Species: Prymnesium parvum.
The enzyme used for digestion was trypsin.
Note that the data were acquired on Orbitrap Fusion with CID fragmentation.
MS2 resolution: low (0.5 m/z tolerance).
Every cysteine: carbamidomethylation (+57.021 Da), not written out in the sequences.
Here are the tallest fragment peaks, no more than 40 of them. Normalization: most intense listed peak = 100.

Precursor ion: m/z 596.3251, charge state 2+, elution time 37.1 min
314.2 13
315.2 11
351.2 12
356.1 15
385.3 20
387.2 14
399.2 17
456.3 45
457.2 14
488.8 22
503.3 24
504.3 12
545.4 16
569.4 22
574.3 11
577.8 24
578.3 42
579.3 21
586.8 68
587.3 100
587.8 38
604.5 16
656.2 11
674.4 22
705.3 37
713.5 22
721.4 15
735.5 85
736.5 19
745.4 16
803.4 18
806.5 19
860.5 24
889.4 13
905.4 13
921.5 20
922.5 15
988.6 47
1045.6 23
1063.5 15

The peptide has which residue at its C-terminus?
Lysine (K).

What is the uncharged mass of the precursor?
Mass (neutral) 1190.636 Da, computed as (m/z − 1.00728) × 2.

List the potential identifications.
RIEVASGFQGK (confidence 99%)

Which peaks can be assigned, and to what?
922.5: y9, 399.2: b3, 569.4: b5, 713.5: b7, 860.5: b8, 988.6: b9, 1045.6: b10, 314.2: y3-18, 587.3: precursor-18^2+

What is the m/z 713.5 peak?
Ion b7 is the peak at m/z 713.5: the first 7 residues (RIEVASG), charge 1+.

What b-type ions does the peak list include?
b3, b5, b7, b8, b9 and b10.